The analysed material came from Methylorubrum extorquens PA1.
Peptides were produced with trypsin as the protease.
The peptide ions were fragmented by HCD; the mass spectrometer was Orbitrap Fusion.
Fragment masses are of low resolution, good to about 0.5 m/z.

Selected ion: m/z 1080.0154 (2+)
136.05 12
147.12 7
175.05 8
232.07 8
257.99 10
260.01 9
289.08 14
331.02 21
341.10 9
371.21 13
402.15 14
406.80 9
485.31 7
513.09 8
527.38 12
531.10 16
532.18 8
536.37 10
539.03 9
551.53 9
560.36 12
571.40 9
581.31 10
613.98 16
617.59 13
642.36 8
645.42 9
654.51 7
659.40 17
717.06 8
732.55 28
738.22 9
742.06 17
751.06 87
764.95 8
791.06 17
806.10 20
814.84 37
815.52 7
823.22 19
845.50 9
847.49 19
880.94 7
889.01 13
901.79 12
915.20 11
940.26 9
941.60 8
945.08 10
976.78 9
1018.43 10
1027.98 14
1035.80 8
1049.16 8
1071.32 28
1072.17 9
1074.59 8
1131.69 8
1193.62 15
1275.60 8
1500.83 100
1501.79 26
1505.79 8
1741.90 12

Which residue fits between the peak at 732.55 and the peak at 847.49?
Measured gap 114.94 versus residue mass 115.03: a match to aspartate (D).

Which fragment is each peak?
175.05 → y1
289.08 → y2
732.55 → y7
847.49 → y8
1193.62 → y11
1500.83 → y14
751.06 → y14++
915.20 → y17++
260.01 → b2
331.02 → b3
402.15 → b4
531.10 → b5
659.40 → b6
1741.90 → b17
571.40 → y5-NH3
742.06 → y14-H2O++
941.60 → y18-H2O++
513.09 → b5-H2O
642.36 → b6-NH3
738.22 → b7-H2O
232.07 → a2
806.10 → y15-H2O++ or b16-H2O++
814.84 → y15++ or b16++
1071.32 → precursor-H2O++
1501.79 → y14 isotope

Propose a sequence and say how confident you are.
VC(+57.02)AAEQPPLSMKDGSGLENR - 99%

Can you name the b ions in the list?
b2, b3, b4, b5, b6 and b17.